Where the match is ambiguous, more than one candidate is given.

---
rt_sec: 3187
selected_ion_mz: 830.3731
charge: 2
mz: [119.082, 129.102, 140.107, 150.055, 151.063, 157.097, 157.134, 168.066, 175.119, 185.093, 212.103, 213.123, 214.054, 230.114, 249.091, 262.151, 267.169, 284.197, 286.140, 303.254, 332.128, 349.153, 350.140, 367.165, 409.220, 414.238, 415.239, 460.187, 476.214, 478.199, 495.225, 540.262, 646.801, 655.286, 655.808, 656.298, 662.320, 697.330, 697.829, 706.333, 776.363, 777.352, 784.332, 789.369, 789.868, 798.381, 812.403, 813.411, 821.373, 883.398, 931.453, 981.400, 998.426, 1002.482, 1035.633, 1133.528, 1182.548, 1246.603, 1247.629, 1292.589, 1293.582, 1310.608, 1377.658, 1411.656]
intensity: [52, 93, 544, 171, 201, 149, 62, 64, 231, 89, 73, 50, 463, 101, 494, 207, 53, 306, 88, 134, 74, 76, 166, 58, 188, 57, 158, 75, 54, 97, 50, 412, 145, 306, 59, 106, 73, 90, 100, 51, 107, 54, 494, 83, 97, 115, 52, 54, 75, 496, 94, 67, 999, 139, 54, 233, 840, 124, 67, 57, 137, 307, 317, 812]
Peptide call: TM[Oxidation]TQK[Propionyl]DVEDMFSR
Estimated probability: 90%
PTMs: oxidation on M2 and propionylation on K5 | Formula: C68H110N18O26S2 | Calculated mass: 1658.7280 Da | Explained intensity: 63% | Backbone bonds with an ion: 11 of 12 | Protein: ELAV-like protein 1 (ELAVL1, Q15717) | Location: 116-128 | Organism: Homo sapiens | Stretches of unproven order: T1-M2
Matched peaks: 175.119 y1, 185.093 b2-CH4SO, 212.103 int TQ-H2O, 230.114 int TQ, 249.091 b2, 262.151 y2, 286.140 b3-CH4SO, 332.128 b3-H2O, 350.140 b3, 409.220 y3, 414.238 int TQK[Propionyl], 460.187 b4-H2O, 478.199 b4, 540.262 y4, 646.801 y10-H2O^2, 655.286 y5, 655.808 y10^2, 662.320 b5, 697.330 y11-H2O^2, 697.829 y11-H2O^2 M+1, 706.333 y11^2, 777.352 b6, 784.332 y6, 821.373 parent-H2O^2, 883.398 y7, 981.400 y8-NH3, 998.426 y8, 1182.548 y9, 1292.589 y10-H2O, 1293.582 y10-NH3, 1310.608 y10, 1411.656 y11

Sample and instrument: Organism: Homo sapiens. Recorded for this sample: strain: U2OS; material: cells (histone gel bands from total extract). Protein digestion was performed with trypsin. Instrument and fragmentation method: Q Exactive HF, HCD.